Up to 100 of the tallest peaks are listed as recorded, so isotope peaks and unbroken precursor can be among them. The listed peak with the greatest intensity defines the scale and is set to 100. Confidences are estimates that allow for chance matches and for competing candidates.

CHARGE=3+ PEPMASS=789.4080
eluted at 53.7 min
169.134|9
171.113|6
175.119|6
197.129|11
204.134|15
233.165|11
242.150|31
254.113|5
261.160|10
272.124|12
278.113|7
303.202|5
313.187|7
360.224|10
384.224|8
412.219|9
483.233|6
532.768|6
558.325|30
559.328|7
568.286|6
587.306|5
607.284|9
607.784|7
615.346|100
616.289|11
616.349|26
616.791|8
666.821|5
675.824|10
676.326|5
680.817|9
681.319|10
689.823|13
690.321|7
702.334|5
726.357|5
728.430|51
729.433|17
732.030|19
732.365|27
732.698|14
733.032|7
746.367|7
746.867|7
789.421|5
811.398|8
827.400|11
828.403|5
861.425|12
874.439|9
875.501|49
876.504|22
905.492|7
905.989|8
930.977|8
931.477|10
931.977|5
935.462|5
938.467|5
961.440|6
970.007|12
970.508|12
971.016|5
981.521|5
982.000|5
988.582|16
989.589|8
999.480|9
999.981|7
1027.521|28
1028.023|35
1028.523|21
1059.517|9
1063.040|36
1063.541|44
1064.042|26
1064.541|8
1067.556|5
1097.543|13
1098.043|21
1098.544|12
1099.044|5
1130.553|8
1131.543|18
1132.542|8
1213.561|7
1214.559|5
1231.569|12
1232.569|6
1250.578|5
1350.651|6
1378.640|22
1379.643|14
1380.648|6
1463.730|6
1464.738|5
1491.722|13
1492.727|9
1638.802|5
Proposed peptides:
- AGLADENRPYGSFLFLGPTGVGK, 99%
PTMs: none; Intensity explained: 70%; Cleavages seen: 14 of 22; Observed mass: 2365.202 Da; Stretches of unproven order: A1-L3, N7-R8, P9-S12, P18-T19, G22-K23
Fragment matches: 204.134 is y2, 303.202 is y3, 360.224 is y4, 558.325 is y6, 615.346 is y7, 728.430 is y8, 875.501 is y9, 988.582 is y10, 905.492 is y17++, 970.007 is y18++, 1027.521 is y19++, 1063.040 is y20++, 242.150 is b3, 313.187 is b4, 827.400 is b8, 1231.569 is b12, 616.289 is b12++, 1378.640 is b13, 689.823 is b13++, 1491.722 is b14, 746.367 is b14++, 1638.802 is b15, 1213.561 is b12-H2O, 607.284 is b12-H2O++, 680.817 is b13-H2O++, 1350.651 is a13, 1463.730 is a14, 171.113 is internal GL, 233.165 is internal FL-CO, 261.160 is internal FL, 412.219 is internal PTGVG, 559.328 is y6 iso1, 607.784 is b12-H2O++ iso1, 616.349 is y7 iso1, 616.791 is b12++ iso1, 681.319 is b13-H2O++ iso1, 690.321 is b13++ iso1, 729.433 is y8 iso1, 746.867 is b14++ iso1, 828.403 is b8 iso1, 876.504 is y9 iso1, 905.989 is y17++ iso1, 970.508 is y18++ iso1, 971.016 is y18++ iso2, 989.589 is y10 iso1, 1028.023 is y19++ iso1, 1028.523 is y19++ iso2, 1063.541 is y20++ iso1, 1064.042 is y20++ iso2, 1064.541 is y20++ iso3, 1214.559 is b12-H2O iso1, 1232.569 is b12 iso1, 1379.643 is b13 iso1, 1380.648 is b13 iso2, 1464.738 is a14 iso1, 1492.727 is b14 iso1

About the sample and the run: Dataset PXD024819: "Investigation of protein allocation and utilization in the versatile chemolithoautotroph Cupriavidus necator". Sample origin: Cupriavidus necator H16. Recorded for this sample: strain: H16 (DSM 428); genome: GCA_000009285.2; material: whole cells; setting: chemostat steady state; medium: minimal medium, ammonium limitation (fructose carbon source); dilution rate: 0.20 per hour. Digestion: trypsin. Which instrument and fragmentation? Q Exactive HF and HCD.